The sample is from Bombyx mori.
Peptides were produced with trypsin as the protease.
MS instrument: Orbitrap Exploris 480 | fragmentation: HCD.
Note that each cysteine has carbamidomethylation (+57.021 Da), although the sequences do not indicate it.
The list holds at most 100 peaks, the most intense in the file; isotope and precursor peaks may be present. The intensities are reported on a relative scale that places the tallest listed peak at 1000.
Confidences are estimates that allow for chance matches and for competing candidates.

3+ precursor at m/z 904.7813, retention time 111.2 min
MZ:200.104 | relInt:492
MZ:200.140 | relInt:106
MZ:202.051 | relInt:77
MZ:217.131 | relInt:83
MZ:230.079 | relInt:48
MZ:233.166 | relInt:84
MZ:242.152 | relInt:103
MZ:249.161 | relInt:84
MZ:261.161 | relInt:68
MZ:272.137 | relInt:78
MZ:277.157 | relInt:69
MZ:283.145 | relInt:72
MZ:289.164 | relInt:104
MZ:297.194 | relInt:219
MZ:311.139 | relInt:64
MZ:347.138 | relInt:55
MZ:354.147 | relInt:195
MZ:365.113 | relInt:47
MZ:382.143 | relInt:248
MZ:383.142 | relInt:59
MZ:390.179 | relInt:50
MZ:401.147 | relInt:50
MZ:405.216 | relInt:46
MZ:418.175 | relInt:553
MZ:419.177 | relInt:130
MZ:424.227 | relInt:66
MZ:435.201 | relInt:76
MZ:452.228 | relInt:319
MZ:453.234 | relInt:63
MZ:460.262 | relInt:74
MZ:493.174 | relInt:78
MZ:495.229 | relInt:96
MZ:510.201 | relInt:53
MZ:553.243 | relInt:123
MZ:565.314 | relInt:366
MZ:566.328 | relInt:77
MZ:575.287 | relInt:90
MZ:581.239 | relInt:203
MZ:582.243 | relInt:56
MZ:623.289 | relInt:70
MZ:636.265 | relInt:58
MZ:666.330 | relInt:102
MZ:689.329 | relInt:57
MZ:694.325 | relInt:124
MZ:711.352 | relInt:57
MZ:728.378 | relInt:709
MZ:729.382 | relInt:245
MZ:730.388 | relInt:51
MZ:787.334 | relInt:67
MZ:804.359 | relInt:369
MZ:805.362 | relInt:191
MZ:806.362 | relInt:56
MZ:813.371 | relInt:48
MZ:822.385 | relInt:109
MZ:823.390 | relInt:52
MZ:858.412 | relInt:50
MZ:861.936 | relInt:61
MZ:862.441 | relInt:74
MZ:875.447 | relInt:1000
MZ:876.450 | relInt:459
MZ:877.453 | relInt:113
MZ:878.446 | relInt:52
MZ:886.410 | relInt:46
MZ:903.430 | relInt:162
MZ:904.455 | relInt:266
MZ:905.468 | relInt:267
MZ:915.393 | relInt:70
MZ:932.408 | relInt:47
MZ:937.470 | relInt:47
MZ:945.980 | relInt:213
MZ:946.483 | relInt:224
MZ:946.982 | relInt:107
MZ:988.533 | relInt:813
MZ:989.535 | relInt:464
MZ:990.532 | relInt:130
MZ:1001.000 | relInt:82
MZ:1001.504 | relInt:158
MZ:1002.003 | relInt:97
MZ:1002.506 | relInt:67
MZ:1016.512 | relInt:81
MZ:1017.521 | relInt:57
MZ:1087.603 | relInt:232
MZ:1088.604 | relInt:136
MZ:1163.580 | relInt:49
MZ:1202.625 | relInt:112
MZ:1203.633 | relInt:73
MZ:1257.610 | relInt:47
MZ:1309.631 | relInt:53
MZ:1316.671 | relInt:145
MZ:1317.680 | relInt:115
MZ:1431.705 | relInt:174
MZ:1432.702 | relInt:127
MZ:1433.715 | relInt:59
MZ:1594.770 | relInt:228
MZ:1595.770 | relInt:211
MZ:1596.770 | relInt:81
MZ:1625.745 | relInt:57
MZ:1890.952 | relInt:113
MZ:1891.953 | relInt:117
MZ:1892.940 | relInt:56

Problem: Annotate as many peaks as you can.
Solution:
- b2, 200.104
- AK internal, 200.140
- DN internal, 230.079
- LF-CO internal, 233.166
- LQ internal, 242.152
- YL-CO internal, 249.161
- LF internal, 261.161
- y2-NH3, 272.137
- YL internal, 277.157
- FY-CO internal, 283.145
- y2, 289.164
- PAK internal, 297.194
- FY internal, 311.139
- QW[+31.9898] internal, 347.138
- W[+31.9898]Y-CO internal, 354.147
- W[+31.9898]Y internal, 382.143
- a3, 390.179
- b3-NH3, 401.147
- YLQ internal, 405.216
- b3, 418.175
- b3 13C, 419.177
- LFY internal, 424.227
- y3-NH3, 435.201
- y3, 452.228
- y3 13C, 453.234
- PAKY internal, 460.262
- W[+31.9898]YL internal, 495.229
- QW[+31.9898]Y internal, 510.201
- a4, 553.243
- y4, 565.314
- PAKYD internal, 575.287
- b4, 581.239
- b4 13C, 582.243
- QW[+31.9898]YL internal, 623.289
- a5, 666.330
- PAKYDN internal, 689.329
- b5, 694.325
- y5-NH3, 711.352
- y5, 728.378
- y5 13C, 729.382
- y5 13C2, 730.388
- b13++, 813.371
- b6, 822.385
- b6 13C, 823.390
- y13++, 861.936
- y13++ 13C, 862.441
- y6, 875.447
- y6 13C, 876.450
- y6 13C2, 877.453
- y15-NH3++, 937.470
- y15++, 945.980
- y15++ 13C, 946.483
- y15++ 13C2, 946.982
- y7, 988.533
- y7 13C, 989.535
- y7 13C2, 990.532
- y16-H2O++, 1001.000
- y16-NH3++, 1001.504
- y16-NH3++ 13C, 1002.003
- y16-NH3++ 13C2, 1002.506
- y8, 1087.603
- y8 13C, 1088.604
- y9, 1202.625
- y9 13C, 1203.633
- y10, 1316.671
- y10 13C, 1317.680
- y11, 1431.705
- y11 13C, 1432.702
- y11 13C2, 1433.715
- y12, 1594.770
- y12 13C, 1595.770
- y12 13C2, 1596.770
- b13, 1625.745
- y15, 1890.952
- y15 13C, 1891.953
- y15 13C2, 1892.940

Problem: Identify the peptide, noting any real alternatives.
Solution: AQW[+31.9898]YLQPAKYDNDVLFYIYNR
ID confidence: 90%

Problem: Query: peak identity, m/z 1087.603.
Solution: The ion at m/z 1087.603 is y8, corresponding to the last 8 residues (VLFYIYNR), charge 1+.

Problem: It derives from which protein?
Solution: Low molecular mass lipoprotein 3 (LP3, Q00802), residues 195 to 215; it is shared, with other genes numbering 4.